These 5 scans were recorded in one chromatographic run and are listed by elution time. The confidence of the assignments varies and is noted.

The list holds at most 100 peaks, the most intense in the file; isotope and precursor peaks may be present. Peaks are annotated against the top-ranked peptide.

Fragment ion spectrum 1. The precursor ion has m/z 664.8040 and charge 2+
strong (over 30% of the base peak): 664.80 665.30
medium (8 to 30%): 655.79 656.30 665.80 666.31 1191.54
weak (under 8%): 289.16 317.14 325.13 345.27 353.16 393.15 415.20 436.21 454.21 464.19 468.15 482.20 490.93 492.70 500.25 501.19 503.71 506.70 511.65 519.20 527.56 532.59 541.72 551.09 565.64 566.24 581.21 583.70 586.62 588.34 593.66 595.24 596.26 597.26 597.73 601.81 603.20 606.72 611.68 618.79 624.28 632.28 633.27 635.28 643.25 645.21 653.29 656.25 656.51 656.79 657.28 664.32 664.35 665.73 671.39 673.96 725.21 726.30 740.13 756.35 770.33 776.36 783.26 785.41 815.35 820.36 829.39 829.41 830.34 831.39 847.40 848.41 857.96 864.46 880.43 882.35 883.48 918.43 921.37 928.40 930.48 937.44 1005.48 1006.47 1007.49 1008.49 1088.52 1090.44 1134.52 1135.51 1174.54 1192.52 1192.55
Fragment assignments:
y2 +NR 289.16
y6 847.40
y7 +A 918.43
y8 +S 1005.48
y9 +E 1134.52
y10 +G 1191.54
y10++ 596.26
b5 482.20
y6-H2O 829.39
y6-H2O++ 415.20
b4-H2O 393.15
b5-H2O 464.19
precursor-H2O++ 655.79
precursor-NH3++ 656.30
precursor++ 664.80
precursor++ isotope 665.30
precursor++ 2nd isotope 665.80
precursor++ 3rd isotope 666.31
y6 isotope 848.41
Likeliest peptide: HGESAW[Oxidation]NLENR - fair

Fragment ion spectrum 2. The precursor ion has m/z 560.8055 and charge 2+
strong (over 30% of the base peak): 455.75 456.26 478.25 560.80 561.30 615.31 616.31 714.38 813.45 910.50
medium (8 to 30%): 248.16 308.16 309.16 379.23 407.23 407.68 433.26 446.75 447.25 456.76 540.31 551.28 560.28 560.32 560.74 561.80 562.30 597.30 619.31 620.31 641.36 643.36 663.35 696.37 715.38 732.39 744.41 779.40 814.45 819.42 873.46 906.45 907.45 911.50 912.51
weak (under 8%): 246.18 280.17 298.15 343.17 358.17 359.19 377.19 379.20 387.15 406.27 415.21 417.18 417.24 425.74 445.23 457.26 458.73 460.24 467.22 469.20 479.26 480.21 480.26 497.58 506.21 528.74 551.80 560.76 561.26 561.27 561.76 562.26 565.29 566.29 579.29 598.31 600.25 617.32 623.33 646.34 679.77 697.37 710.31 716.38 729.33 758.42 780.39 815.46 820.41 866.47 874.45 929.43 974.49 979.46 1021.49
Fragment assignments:
y2 +TK 248.16
y4 +TE 478.25
y5 +H 615.31
y6 +V 714.38
y7 +V 813.45
y8 +P 910.50
y8++ 455.75
b3 +[Glu->pyro-Glu]-EVP 308.16
b4 +V 407.23
b6 +VH 643.36
b7 +T 744.41
b8 +E 873.46
b9 +T 974.49
y3-H2O 359.19
y4-H2O 460.24
y5-H2O 597.30
y6-H2O 696.37
y8-H2O++ 446.75
a3 280.17
a4 379.23
precursor-H2O++ 551.80
precursor++ 560.80
PVVH internal 433.26
VHTE internal 467.22
HTET internal 469.20
PVVHTE internal 663.35
y8++ isotope 456.26
y8++ 2nd isotope 456.76
y8++ 3rd isotope 457.26
y4 isotope 479.26
precursor++ isotope 561.30
precursor++ 2nd isotope 561.80
y5-H2O isotope 598.31
y5 isotope 616.31
y5 2nd isotope 617.32
y6-H2O isotope 697.37
y6 isotope 715.38
y6 2nd isotope 716.38
y7 isotope 814.45
y7 2nd isotope 815.46
b8 isotope 874.45
y8 isotope 911.50
Likeliest peptide: [Glu->pyro-Glu]-EVPVVHTETK - fair

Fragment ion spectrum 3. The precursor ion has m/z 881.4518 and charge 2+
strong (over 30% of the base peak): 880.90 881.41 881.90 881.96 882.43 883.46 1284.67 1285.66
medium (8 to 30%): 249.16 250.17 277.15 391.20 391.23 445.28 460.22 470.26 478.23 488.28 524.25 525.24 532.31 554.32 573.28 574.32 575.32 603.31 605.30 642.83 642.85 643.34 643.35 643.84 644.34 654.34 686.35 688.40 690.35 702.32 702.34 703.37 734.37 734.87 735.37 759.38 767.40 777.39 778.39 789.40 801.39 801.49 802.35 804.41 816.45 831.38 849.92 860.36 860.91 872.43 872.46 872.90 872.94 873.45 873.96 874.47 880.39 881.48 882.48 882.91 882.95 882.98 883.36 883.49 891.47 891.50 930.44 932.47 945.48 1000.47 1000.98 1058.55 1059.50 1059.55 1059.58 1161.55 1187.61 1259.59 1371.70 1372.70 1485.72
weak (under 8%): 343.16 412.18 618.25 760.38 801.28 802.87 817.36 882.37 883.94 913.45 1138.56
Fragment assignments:
y4 445.28
y5 +E 574.32
y6 +E 703.37
y7 +L 816.45
y8 +E 945.48
y9 +L 1058.55
y10 +E 1187.61
y11 +P 1284.67
y11++ 642.83
y12 +S 1371.70
y12++ 686.35
y13 +N 1485.72
b2 +YI 277.15
b3 +N 391.20
b4 +S 478.23
y13-H2O++ 734.37
b4-H2O 460.22
a2 249.16
precursor-H2O++ 872.43
precursor-NH3++ 872.94
y11++ isotope 643.34
y11++ 2nd isotope 643.84
y11++ 3rd isotope 644.34
y13-H2O++ isotope 734.87
precursor-NH3++ isotope 873.45
y9 isotope 1059.55
y11 isotope 1285.66
Likeliest peptide: YINSPELELEELNAK - firm
Molecular formula: C78H124N18O28
Backbone bonds with an ion: 10 of 14
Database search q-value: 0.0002
Taxon: Homo sapiens
Peptide ends: one end was not made by the enzyme

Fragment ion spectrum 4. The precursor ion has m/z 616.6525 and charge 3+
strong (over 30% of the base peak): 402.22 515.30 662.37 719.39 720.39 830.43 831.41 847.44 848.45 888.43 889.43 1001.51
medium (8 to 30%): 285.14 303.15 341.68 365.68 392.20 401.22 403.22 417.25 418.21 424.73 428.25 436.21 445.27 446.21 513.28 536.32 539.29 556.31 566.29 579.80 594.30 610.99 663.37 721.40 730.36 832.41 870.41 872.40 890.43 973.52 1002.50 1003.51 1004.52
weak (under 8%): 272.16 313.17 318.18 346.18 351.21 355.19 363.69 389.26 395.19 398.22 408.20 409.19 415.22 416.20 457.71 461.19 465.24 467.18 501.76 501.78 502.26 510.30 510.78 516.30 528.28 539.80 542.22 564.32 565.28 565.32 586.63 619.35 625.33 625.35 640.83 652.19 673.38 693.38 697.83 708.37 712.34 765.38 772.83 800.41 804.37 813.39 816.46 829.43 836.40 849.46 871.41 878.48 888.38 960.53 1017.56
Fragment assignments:
y2 +FH 303.15
y3 +V 402.22
y4 +L 515.30
y5 +F 662.37
y6 +G 719.39
y7 +Q 847.44
y8 +L 960.53
y9 +G 1017.56
b4 428.25
b5 +Q 556.31
b6 +C[Propionamide] 730.36
b6++ 365.68
b7 +T 831.41
b7++ 416.20
b8 +G 888.43
b9 +L 1001.51
b10++ +Q 565.28
y7-NH3 830.43
b5-NH3 539.29
b6-H2O 712.34
b7-H2O 813.39
b8-H2O 870.41
b8-NH3++ 436.21
a9 973.52
precursor-NH3+++ 610.99
GFL internal 318.18
GFLV internal 417.25
C[Propionamide]TGL internal 446.21
y3 isotope 403.22
y4 isotope 516.30
y5 isotope 663.37
y6 isotope 720.39
y6 2nd isotope 721.40
b7 isotope 832.41
y7 isotope 848.45
y7 2nd isotope 849.46
b8 isotope 889.43
b8 2nd isotope 890.43
Likeliest peptide: KLADQC[Propionamide]TGLQGFLVFH - firm
Molecular formula: C84H130N22O23S
Backbone bonds with an ion: 11 of 15
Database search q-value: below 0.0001
Peptide ends: one end was not made by the enzyme

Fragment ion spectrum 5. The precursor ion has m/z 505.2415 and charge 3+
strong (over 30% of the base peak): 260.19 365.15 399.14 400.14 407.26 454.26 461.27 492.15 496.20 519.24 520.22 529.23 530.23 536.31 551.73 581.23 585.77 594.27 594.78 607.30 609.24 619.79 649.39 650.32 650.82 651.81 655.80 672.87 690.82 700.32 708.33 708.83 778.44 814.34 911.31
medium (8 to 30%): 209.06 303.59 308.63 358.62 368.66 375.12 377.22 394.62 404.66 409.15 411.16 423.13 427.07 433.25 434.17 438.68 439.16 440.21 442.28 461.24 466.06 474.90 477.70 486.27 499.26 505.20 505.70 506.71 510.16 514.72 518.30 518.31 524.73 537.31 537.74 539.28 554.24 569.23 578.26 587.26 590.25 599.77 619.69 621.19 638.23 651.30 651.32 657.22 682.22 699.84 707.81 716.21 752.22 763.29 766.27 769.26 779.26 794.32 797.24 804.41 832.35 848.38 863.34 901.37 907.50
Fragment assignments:
y2 +LK 260.19
y3 +F 407.26
y4 +E 536.31
y5 +I 649.39
y10++ 650.32
y11++ +D 707.81
y4-H2O 518.30
b5-H2O 537.31
y10++ isotope 650.82
y10++ 2nd isotope 651.32
Likeliest peptide: VDLLNQEIEFLK plus an iron(III) ion in place of three protons (+52.911 Da), site not determined - tentative

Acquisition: Organism of origin: Homo sapiens. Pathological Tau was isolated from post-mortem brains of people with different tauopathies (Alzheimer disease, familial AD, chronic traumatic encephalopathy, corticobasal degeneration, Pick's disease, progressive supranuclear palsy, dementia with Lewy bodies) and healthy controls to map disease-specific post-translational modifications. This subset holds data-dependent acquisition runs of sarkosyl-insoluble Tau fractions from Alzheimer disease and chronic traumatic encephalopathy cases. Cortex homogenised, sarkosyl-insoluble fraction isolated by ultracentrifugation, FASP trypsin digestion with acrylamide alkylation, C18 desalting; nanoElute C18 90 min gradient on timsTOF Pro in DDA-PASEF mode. Conditions of this sample: material: cerebral cortex; clinical group: chronic traumatic encephalopathy; extract: sarkosyl-insoluble fraction. The proteins had been digested by trypsin. The data come from timsTOF Pro.